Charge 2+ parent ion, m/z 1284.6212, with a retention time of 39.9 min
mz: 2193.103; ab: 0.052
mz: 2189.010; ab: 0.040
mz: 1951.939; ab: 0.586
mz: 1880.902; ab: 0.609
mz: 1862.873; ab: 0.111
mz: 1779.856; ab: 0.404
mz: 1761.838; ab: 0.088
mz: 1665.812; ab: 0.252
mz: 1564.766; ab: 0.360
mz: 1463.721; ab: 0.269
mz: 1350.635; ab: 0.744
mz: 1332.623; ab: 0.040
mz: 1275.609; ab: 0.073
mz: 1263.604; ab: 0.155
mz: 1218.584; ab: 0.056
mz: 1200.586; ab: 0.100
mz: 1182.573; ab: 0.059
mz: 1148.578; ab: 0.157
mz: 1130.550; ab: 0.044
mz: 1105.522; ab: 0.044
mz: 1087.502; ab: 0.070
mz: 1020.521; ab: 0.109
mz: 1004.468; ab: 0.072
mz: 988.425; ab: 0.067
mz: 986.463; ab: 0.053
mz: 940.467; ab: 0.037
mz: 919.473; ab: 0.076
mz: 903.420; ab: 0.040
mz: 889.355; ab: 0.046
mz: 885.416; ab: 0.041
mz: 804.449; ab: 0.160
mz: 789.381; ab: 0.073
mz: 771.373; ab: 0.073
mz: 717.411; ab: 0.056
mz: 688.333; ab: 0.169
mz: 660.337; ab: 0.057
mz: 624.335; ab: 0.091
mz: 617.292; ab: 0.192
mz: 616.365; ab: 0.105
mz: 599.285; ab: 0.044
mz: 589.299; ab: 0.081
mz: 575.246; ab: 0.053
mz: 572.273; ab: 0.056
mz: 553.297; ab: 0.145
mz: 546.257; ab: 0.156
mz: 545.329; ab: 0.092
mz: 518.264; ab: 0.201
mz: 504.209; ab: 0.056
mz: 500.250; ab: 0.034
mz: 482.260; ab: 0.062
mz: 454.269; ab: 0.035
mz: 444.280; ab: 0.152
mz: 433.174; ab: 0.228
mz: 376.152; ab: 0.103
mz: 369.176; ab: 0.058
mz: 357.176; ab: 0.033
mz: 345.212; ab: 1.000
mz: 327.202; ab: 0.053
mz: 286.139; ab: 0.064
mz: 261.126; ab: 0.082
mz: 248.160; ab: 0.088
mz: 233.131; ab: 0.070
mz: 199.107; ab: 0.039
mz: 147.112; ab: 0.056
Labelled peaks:
* 147.112 = y1 +K
* 248.160 = y2 +T
* 345.212 = y3 +P
* 444.280 = y4 +V
* 545.329 = y5 +T
* 616.365 = y6 +A
* 717.411 = y7 +T
* 804.449 = y8 +S
* 919.473 = y9 +D
* 1020.521 = y10 +T
* 1148.578 = y11 +Q
* 1263.604 = y12 +D
* 1350.635 = y13 +S
* 1463.721 = y14 +I
* 1564.766 = y15 +T
* 1665.812 = y16 +T
* 1779.856 = y17 +N
* 1880.902 = y18 +T
* 1951.939 = y19 +A
* 261.126 = b2 +M(+15.99)L
* 376.152 = b3 +D
* 433.174 = b4 +G
* 546.257 = b5 +L
* 617.292 = b6 +A
* 688.333 = b7 +A
* 789.381 = b8 +T
* 903.420 = b9 +N
* 1004.468 = b10 +T
* 1105.522 = b11 +T
* 327.202 = y3-H2O
* 1332.623 = y13-H2O
* 1761.838 = y17-H2O
* 369.176 = b4-CH4SO
* 482.260 = b5-CH4SO
* 553.297 = b6-CH4SO
* 599.285 = b6-H2O
* 624.335 = b7-CH4SO
* 771.373 = b8-H2O
* 885.416 = b9-H2O
* 940.467 = b10-CH4SO
* 986.463 = b10-H2O
* 1087.502 = b11-H2O
* 1200.586 = b12-H2O
* 233.131 = a2
* 518.264 = a5
* 589.299 = a6
* 660.337 = a7
* 1275.609 = p-H2O 2+
* 199.107 = internal PT
* 286.139 = internal LDG
* 357.176 = internal DGLA
Likeliest peptide: M(+15.99)LDGLAATNTTISDQTDSTATVPTK
Confidence: confident, 99%
Elemental formula: C105H178N28O44S
Theoretical neutral mass: 2567.2272 Da
Matched intensity: 92%
Bonds covered: 23 of 24
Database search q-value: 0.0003
From protein: Alpha,alpha-trehalose-phosphate synthase [UDP-forming] 5 (TPS5, O23617)
Protein positions: 835-859

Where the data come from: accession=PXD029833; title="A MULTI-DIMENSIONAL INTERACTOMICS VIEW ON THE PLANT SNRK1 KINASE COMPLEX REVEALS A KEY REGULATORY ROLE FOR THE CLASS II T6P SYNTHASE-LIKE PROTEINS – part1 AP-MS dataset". Sample origin: Arabidopsis thaliana. GSrhino tag affinity purification on IgG magnetic beads from total protein extracts (some with DSP cross-linking or digitonin, or TAP), on-bead or in-solution Trypsin/Lys-C digestion, label-free LC-MS/MS on LTQ Orbitrap Velos or Q Exactive. The proteins had been digested by trypsin.